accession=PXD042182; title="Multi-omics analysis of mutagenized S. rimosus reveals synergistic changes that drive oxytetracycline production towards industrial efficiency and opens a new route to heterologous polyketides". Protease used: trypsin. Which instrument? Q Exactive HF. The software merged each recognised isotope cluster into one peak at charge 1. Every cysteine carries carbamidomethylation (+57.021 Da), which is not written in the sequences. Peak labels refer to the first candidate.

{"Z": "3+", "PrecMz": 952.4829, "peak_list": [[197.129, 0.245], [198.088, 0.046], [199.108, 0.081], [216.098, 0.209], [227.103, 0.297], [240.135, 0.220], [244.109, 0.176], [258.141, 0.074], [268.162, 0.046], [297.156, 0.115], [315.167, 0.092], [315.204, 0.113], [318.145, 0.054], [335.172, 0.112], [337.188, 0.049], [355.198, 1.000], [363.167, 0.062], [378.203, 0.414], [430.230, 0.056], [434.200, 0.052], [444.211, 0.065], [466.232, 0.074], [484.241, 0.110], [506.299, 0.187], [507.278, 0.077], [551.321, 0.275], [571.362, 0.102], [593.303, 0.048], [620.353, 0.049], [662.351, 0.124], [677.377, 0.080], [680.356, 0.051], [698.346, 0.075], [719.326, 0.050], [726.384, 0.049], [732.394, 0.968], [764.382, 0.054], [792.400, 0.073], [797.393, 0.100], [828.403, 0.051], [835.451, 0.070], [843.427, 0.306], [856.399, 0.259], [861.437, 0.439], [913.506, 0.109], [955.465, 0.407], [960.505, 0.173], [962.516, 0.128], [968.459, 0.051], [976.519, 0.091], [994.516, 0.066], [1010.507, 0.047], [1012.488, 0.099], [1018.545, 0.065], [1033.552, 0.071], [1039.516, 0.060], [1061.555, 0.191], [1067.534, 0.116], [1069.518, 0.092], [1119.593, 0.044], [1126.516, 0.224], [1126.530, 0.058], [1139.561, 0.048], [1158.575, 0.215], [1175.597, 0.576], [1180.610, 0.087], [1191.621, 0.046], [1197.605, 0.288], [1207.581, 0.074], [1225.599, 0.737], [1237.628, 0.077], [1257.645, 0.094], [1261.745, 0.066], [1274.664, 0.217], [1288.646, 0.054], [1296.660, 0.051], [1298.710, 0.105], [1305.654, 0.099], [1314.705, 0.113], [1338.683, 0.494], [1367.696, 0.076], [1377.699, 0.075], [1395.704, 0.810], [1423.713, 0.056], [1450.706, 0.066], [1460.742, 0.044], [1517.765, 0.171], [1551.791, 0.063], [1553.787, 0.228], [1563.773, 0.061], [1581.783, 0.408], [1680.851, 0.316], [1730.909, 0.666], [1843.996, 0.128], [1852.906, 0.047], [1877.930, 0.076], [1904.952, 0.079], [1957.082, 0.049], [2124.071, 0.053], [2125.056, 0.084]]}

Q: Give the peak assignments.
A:
378.203: y3 +PVY
506.299: y4 +K
732.394: y6 +PE
861.437: y7 +E
960.505: y8 +V
1061.555: y9 +T
1175.597: y10 +N
1274.664: y11 +V
1460.742: y12 +W
1517.765: y13 +G
216.098: b3 +SAG
363.167: b4 +F
434.200: b5 +A
856.399: b9
955.465: b10 +V
1012.488: b11 +G
1069.518: b12 +G
1126.530: b13 +G
1225.599: b14 +V
1338.683: b15 +I
1395.704: b16 +G
1581.783: b17 +W
1680.851: b18 +V
2124.071: b22
843.427: y7-18
1158.575: y10-17
1257.645: y11-17
198.088: b3-18
1207.581: b14-18
1377.699: b16-18
1563.773: b17-18
1877.930: b20-18
335.172: a4
828.403: a9
1197.605: a14
1553.787: a17
197.129: int(PV)
199.108: int(EP-28)
227.103: int(EP)
244.109: int(GW)
297.156: int(VNT-18)
315.167: int(VNT)
337.188: int(PEK-18)
355.198: int(PEK)
444.211: int(NTVE)
484.241: int(EPEK)
551.321: int(PEKPV)
2125.056: b22 isotope

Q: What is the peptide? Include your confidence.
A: SAGFADAVHVGGGVIGWVNTVEPEKPVY
P(correct): 99%